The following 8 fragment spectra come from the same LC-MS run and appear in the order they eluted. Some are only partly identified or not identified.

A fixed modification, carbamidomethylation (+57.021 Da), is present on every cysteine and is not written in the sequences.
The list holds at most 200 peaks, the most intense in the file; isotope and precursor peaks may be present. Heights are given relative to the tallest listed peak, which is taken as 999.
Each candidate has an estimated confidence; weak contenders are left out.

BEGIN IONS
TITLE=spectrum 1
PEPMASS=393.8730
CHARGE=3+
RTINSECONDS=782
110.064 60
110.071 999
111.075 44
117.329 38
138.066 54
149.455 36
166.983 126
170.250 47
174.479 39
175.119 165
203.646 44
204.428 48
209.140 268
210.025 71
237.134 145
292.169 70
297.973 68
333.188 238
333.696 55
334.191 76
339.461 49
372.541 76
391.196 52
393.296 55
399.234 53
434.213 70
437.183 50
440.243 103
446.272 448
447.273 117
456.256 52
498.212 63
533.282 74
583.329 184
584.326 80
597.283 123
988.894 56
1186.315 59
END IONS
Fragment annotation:
m/z 110.064: b2-H2O++
m/z 110.071: imm. H
m/z 111.075: imm. H iso1
m/z 175.119: y1
m/z 209.140: a2
m/z 237.134: b2
m/z 292.169: y5++
m/z 333.188: y3
m/z 334.191: y3 iso1
m/z 372.541: precursor-CH4SO+++
m/z 434.213: b4-CH4SO
m/z 446.272: y4
m/z 447.273: y4 iso1
m/z 498.212: b4
m/z 533.282: b5-CH4SO
m/z 583.329: y5
m/z 597.283: b5
ID: HVM[Oxidation]NVHLSAR
Estimated probability: 99%
Elemental formula: C49H82N18O14S | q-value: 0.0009 | Observed mass: 1178.597 Da

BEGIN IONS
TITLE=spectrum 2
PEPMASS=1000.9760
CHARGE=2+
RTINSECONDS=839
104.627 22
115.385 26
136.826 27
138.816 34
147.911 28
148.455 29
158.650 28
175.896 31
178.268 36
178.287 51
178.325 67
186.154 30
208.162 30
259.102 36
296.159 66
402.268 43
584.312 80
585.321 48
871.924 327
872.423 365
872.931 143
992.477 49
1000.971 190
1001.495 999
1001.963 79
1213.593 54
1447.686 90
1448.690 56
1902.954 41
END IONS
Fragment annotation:
m/z 259.102: b3
m/z 296.159: int. PPT
m/z 584.312: y5
m/z 871.924: y16++
m/z 872.423: y16++ iso1
m/z 872.931: y16++ iso2
m/z 1000.971: precursor++
m/z 1447.686: y13
m/z 1448.690: y13 iso1
ID: GSNPPTPHGEEVQSPPSQR
Estimated probability: 60%
Observed mass: 1999.937 Da

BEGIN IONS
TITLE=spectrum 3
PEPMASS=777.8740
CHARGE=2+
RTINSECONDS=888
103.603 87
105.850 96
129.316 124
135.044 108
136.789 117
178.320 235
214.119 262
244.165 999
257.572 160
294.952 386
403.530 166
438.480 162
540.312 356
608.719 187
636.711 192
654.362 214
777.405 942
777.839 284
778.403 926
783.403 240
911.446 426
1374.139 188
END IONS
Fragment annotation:
m/z 214.119: b2
m/z 244.165: y2
m/z 540.312: y5
m/z 654.362: y6
m/z 783.403: y7
m/z 911.446: y8
ID: VNDDSIQENPAQPK
Estimated probability: 90%
Elemental formula: C64H103N19O26 | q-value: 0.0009 | Observed mass: 1553.733 Da

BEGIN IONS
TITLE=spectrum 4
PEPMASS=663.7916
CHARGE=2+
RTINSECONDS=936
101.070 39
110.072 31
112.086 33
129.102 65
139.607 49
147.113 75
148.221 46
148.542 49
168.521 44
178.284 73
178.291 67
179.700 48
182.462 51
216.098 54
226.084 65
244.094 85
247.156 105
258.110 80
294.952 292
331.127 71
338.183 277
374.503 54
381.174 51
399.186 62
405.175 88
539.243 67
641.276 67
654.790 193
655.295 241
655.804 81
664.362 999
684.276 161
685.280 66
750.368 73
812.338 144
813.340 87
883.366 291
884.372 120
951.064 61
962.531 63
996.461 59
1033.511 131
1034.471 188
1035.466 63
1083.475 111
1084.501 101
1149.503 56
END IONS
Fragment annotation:
m/z 101.070: a1
m/z 112.086: imm. R-NH3
m/z 216.098: a2
m/z 226.084: b2-H2O
m/z 244.094: b2
m/z 331.127: b3
m/z 338.183: y2
m/z 654.790: precursor-H2O++
m/z 655.295: precursor-H2O++ iso1
m/z 684.276: y5
m/z 685.280: y5 iso1
m/z 812.338: y6
m/z 813.340: y6 iso1
m/z 883.366: y7
m/z 884.372: y7 iso1
m/z 996.461: y8
m/z 1083.475: y9
ID: QDSLAQCADYR
Estimated probability: 99%
Elemental formula: C53H83N17O21S | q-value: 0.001 | Observed mass: 1325.569 Da

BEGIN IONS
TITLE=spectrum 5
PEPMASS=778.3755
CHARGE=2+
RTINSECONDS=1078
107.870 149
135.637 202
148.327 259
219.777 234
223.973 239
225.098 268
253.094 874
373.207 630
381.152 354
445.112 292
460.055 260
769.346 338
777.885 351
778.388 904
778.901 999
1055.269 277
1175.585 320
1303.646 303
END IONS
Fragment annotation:
m/z 225.098: a2
m/z 253.094: b2
m/z 373.207: y3
m/z 381.152: b3
m/z 1175.585: y10
m/z 1303.646: y11
ID: DHQTLSIQEMPEK
Estimated probability: 90%
Elemental formula: C65H106N18O24S | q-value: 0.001 | Taxon: Xenopus laevis | Observed mass: 1554.736 Da

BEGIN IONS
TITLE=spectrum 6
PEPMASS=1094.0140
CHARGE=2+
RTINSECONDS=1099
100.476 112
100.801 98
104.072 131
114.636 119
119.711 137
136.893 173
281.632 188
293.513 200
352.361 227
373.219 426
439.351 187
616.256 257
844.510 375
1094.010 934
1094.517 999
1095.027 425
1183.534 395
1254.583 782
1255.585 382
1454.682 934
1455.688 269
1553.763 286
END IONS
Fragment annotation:
m/z 373.219: y3
m/z 616.256: b7-H2O
m/z 1094.010: precursor++
m/z 1094.517: precursor++ iso1
m/z 1095.027: precursor++ iso2
m/z 1183.534: y11
m/z 1254.583: y12
m/z 1255.585: y12 iso1
m/z 1454.682: y14
m/z 1455.688: y14 iso1
m/z 1553.763: y15
ID: SGSSDSLVSLASEGSGHQQPTR
Estimated probability: 60%
Observed mass: 2186.013 Da

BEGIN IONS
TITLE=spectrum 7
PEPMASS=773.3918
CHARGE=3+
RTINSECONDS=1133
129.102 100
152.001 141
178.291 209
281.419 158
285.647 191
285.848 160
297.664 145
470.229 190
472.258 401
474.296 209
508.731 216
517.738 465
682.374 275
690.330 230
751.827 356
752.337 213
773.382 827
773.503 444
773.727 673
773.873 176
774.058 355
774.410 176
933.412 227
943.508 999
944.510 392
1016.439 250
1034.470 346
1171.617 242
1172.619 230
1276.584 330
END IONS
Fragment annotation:
m/z 129.102: y1-H2O
m/z 472.258: y8++
m/z 474.296: y4
m/z 508.731: b9-H2O++
m/z 517.738: b9++
m/z 682.374: int. PEKDLV
m/z 690.330: b6
m/z 933.412: b8
m/z 943.508: y8
m/z 944.510: y8 iso1
m/z 1016.439: b9-H2O
m/z 1034.470: b9
m/z 1171.617: y10
m/z 1172.619: y10 iso1
m/z 1276.584: b11
ID: NRYGAQQDTIEVPEKDLVDK
Estimated probability: 90%
Elemental formula: C99H160N28O36 | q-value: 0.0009 | Taxon: Xenopus laevis | Observed mass: 2317.154 Da

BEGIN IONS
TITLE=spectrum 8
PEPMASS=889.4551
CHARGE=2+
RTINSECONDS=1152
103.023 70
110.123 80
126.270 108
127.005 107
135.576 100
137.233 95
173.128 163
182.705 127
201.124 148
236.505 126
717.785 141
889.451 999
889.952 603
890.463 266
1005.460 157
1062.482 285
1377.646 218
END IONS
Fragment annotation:
m/z 173.128: a2
m/z 201.124: b2
m/z 889.451: precursor++
m/z 889.952: precursor++ iso1
m/z 1005.460: y8
m/z 1062.482: y9
m/z 1377.646: y12
ID: SLSITTLGNPEKCETK
Estimated probability: 90%
Elemental formula: C74H128N20O28S | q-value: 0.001 | Observed mass: 1776.896 Da

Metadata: Sample origin: Xenopus laevis. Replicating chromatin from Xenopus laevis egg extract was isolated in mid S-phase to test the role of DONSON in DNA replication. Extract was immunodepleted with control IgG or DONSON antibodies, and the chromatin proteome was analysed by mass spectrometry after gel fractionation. Sample conditions: material: egg extract replicating chromatin; fraction: band 06. Digested with trypsin. The spectra were recorded on Orbitrap Fusion Lumos.